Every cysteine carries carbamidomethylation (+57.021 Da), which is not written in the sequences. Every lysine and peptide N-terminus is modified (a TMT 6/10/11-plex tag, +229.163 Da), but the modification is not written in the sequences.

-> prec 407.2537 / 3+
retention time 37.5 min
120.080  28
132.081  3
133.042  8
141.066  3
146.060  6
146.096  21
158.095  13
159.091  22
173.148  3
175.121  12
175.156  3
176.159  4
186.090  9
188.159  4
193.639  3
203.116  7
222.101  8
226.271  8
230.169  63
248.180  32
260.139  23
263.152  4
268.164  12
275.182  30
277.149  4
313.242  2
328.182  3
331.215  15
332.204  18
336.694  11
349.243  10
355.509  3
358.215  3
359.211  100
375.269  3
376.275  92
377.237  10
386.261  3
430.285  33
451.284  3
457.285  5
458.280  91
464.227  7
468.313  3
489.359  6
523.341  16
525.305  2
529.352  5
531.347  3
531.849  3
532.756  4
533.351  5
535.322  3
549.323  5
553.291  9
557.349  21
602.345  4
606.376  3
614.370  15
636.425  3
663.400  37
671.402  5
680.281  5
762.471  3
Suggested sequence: EVVGT(-h2o)FK
Estimated confidence: 90%
Modified residues: dehydration on T5; Formula: C52[13C]8H96N10[15N]2O14; Theoretical neutral mass: 1218.7378 Da; Precursor error: +1.2 ppm; Matched intensity: 60%; Bonds covered: 6 of 6; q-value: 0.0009; Species: Homo sapiens; Order not fixed by the main ion series: none
Marked peaks: immonium F (120.08) | GT(-h2o) internal (141.07) | whole tag (230.17) | a1 (331.22) | y4^2 (332.20) | b1 (359.21) | y1 (376.28) | a2 (430.29) | b2 (458.28) | y2 (523.34) | a3 (529.35) | b3 (557.35) | y3 (606.38) | b4 (614.37) | y4 (663.40) | y5 (762.47)

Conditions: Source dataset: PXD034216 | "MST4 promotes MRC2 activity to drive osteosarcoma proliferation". Organism(s): Homo sapiens. The sample: strain: SaOS-2; material: osteosarcoma cells; tmt mix: MST4 overexpression and empty vector control, three replicates each. Protease used: trypsin. Recorded with HCD fragmentation (instrument: Orbitrap Fusion).